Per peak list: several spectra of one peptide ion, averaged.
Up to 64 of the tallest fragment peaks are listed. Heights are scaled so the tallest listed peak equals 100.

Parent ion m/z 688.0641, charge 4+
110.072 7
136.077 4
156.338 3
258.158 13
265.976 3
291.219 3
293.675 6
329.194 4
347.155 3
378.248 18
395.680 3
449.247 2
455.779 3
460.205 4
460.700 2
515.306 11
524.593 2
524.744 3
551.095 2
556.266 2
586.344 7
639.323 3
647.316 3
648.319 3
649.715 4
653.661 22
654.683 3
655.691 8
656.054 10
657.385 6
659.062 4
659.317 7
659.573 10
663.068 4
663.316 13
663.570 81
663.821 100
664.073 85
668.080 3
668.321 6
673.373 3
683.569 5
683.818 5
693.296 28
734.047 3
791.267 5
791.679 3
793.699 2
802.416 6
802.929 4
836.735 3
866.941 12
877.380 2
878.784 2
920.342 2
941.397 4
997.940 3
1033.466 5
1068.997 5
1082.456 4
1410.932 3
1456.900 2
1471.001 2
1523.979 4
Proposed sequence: [iTRAQ4plex]-GSYGS[Phospho]DPEEEEYRQQLAAHSK[iTRAQ4plex]
Estimated confidence: moderate, 70%
Not ruled out: [iTRAQ4plex]-GS[Phospho]YGSDPEEEEYRQQLAAHSK[iTRAQ4plex] - very low, 30%
Labelled peaks (first sequence): {"imm. H": 110.072, "imm. Y": 136.077, "y3++": 258.158, "y1": 291.219, "y4++": 293.675, "y5++": 329.194, "y2": 378.248, "y10+++": 449.247, "y3": 515.306, "y4": 586.344, "y15+++": 653.661, "y5": 657.385, "precursor-H3PO4++++": 663.570, "precursor-H3PO4++++ M+1": 663.821, "precursor-H3PO4++++ M+2": 664.073, "y10++": 673.373, "precursor-H2O++++": 683.569, "precursor-NH3++++": 683.818, "b6-H3PO4": 693.296, "b6": 791.267, "y12++": 802.416, "y12++ M+1": 802.929, "y13++": 866.941, "b14-H3PO4++": 877.380, "b15-H3PO4++": 941.397, "b16-H3PO4++": 997.940, "b17-H3PO4++": 1033.466, "b18-H3PO4++": 1068.997, "b17++": 1082.456}

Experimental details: In terms of species, the sample is from Mus musculus. Fragmentation mode: HCD.